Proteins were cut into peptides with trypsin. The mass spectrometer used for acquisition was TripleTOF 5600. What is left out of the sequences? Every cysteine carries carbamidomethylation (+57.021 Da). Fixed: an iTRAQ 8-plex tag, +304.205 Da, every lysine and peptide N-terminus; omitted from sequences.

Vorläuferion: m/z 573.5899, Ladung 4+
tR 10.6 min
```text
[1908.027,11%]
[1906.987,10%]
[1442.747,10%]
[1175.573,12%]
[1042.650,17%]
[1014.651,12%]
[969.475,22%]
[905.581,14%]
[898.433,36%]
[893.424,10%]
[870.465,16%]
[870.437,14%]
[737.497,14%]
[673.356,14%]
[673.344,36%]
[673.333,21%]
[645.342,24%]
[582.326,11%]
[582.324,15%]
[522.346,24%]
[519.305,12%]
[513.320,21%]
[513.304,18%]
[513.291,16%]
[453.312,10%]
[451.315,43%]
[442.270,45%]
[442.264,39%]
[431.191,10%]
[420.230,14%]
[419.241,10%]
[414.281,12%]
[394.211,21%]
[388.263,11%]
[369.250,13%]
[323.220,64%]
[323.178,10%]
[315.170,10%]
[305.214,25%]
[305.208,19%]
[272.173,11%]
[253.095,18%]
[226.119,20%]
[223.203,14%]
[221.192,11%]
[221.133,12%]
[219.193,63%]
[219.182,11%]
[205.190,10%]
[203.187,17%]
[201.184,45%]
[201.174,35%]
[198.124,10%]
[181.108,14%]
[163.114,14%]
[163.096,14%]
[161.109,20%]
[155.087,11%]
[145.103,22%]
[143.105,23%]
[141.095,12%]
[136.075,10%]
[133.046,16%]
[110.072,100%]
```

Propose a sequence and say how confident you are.
KPAHLVTGDELAK
Assignment confidence: 99%

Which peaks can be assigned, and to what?
451.315 y(1) | 522.346 y(2) | 519.305 y(7)++ | 737.497 b(1) | 369.250 b(1)++ | 905.581 b(3) | 453.312 b(3)++ | 1042.650 b(4) | 513.320 b(4)-NH3++ | 1014.651 a(4) | 110.072 Imm-H | 305.208 cleaved tag

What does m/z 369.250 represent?
mz=369.250; ion=b(1)++; description=the first residue (K), charge 2+